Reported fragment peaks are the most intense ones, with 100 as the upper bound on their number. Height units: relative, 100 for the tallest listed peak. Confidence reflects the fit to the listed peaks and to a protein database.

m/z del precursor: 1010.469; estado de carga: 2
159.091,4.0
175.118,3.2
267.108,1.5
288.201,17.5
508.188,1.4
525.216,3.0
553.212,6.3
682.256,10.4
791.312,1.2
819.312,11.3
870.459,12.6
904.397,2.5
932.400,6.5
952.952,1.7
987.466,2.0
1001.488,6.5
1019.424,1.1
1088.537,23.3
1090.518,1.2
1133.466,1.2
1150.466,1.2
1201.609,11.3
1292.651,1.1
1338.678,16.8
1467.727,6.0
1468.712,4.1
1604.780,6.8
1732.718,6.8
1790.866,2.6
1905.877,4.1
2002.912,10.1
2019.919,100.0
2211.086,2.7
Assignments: y1 at 175.118, y2 at 288.201, y7 at 870.459, y8 at 1001.488, y9 at 1088.537, y10 at 1201.609, y11 at 1338.678, y12 at 1467.727, y13 at 1604.780, y14 at 1790.866, y15²⁺ at 952.952, b4 at 553.212, b5 at 682.256, b6 at 819.312, b7 at 932.400, b8 at 1019.424, b9 at 1150.466, b14 at 1732.718, a4 at 525.216, a6 at 791.312, a7 at 904.397, precursor at 2019.919, internal HE at 267.108, immonium W at 159.091
Sequence: DNWHEHISMPLQT[Formyl]DLR
Confidence: good, 85%
Alternatives: none close
Modified residues: formylation on T13 | Theoretical neutral mass: 2018.9269 Da | Share of listed intensity explained: 90% | Bonds covered: 11 of 15 | From protein: Serine/threonine-protein kinase/endoribonuclease IRE2 (ERN2, Q76MJ5) | Location: 821-836 | Protein's organism: Homo sapiens | Observed mass: 2018.923 Da | Stretches of unproven order: P10-D14

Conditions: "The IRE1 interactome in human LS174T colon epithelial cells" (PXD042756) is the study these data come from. Organism: Homo sapiens. The sample: strain: LS174T; material: colon epithelial cell line. Proteins were cut into peptides with trypsin. For these measurements the instrument was Q Exactive. The software merged each recognised isotope cluster into one peak at charge 1.